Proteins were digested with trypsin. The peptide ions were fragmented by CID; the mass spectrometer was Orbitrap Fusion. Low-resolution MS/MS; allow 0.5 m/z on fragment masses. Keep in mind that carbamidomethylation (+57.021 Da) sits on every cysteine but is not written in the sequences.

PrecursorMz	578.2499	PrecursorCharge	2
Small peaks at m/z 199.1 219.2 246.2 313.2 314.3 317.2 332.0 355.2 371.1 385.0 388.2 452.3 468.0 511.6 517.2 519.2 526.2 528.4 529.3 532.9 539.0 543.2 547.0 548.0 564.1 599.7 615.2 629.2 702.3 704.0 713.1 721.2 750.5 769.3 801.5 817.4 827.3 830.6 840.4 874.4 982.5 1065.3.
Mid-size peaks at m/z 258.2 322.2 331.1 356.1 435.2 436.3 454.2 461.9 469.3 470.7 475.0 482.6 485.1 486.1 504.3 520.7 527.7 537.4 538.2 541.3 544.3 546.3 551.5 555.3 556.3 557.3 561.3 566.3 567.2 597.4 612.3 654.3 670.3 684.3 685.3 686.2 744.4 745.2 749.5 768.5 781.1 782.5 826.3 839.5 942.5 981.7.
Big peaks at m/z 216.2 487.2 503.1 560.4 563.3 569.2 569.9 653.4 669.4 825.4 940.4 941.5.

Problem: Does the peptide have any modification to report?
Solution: Yes, as follows: oxidation on M9.

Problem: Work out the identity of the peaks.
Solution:
- 322.2: y2
- 435.2: y3
- 566.3: y4
- 653.4: y5
- 768.5: y6
- 825.4: y7
- 940.4: y8
- 470.7: y8^2
- 216.2: b2
- 331.1: b3
- 388.2: b4
- 503.1: b5
- 199.1: b2-NH3
- 313.2: b3-H2O
- 371.1: b4-NH3
- 485.1: b5-H2O
- 486.1: b5-NH3
- 817.4: b8-NH3
- 569.2: prec-H2O^2
- 436.3: y3+i
- 504.3: b5+i
- 654.3: y5+i
- 826.3: y7+i
- 941.5: y8+i

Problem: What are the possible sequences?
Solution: TNDGDSMIM(+15.99)R
Reliability: near certain, 99%